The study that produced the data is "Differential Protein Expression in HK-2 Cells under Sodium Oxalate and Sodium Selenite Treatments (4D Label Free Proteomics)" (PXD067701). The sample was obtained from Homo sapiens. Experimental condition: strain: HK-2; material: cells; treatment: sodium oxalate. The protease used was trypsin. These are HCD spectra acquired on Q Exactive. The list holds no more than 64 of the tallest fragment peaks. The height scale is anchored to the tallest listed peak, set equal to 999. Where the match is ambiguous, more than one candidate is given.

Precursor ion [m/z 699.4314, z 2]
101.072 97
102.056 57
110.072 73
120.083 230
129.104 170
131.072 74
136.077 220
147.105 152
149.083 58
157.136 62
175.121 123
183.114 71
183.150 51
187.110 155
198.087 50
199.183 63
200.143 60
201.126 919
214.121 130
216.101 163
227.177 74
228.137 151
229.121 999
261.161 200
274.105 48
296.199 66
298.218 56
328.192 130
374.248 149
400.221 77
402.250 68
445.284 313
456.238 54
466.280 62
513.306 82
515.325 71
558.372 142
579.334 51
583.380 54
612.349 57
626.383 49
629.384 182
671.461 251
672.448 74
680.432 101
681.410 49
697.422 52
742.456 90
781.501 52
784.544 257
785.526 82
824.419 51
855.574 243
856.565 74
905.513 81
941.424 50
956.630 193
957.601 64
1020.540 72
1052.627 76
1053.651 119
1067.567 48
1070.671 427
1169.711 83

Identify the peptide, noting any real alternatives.
DLVNTAILIALNK
Conf.: 0.99
Other candidates: none found

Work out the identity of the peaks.
261.16 → y2 +NK
374.25 → y3 +L
445.28 → y4 +A
558.37 → y5 +I
671.46 → y6 +L
784.54 → y7 +I
855.57 → y8 +A
956.63 → y9 +T
1070.67 → y10 +N
229.12 → b2 +DL
328.19 → b3 +V
129.10 → y1-H2O
1053.65 → y10-NH3
201.13 → a2
199.18 → int IL-CO
200.14 → int LN-CO
214.12 → int VN
216.10 → int NT
227.18 → int IL
228.14 → int LN
298.22 → int AIL

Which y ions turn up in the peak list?
y2, y3, y4, y5, y6, y7, y8, y9 and y10.

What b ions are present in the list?
b2 and b3.

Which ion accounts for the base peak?
For m/z 229.121, the assignment is b2: the first 2 residues (DL), charge 1+.